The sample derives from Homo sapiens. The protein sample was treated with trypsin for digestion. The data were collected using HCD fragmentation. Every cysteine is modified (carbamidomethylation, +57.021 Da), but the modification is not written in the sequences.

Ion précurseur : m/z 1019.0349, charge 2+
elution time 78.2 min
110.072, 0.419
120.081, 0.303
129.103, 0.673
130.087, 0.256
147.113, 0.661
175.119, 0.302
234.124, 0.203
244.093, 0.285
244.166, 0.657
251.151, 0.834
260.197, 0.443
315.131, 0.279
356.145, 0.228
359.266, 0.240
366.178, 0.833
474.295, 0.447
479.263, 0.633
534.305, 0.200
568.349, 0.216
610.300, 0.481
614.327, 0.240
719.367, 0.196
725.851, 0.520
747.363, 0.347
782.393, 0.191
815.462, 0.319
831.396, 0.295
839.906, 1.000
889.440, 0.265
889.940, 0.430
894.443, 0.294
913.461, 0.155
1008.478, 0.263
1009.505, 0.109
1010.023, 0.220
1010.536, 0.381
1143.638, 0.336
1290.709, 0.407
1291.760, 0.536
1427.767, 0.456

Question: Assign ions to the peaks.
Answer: {"147.113": "y1", "260.197": "y2", "359.266": "y3", "474.295": "y4", "815.462": "y7", "1143.638": "y10", "1290.709": "y11", "1427.767": "y12", "251.151": "b2", "366.178": "b3", "479.263": "b4", "610.300": "b5", "747.363": "b6", "1008.478": "b8", "725.851": "b12++", "782.393": "b13++", "839.906": "b14++", "889.440": "b15++", "129.103": "y1-H2O", "130.087": "y1-NH3", "831.396": "b14-NH3++", "719.367": "a6", "1010.023": "precursor-H2O++", "110.072": "imm(H)", "120.081": "imm(F)", "889.940": "b15++ 13C"}

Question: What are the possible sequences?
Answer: {"LHDLMHFNTLNNIDVIK": "very strong, 99%"}

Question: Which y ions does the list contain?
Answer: y1, y2, y3, y4, y7, y10, y11 and y12.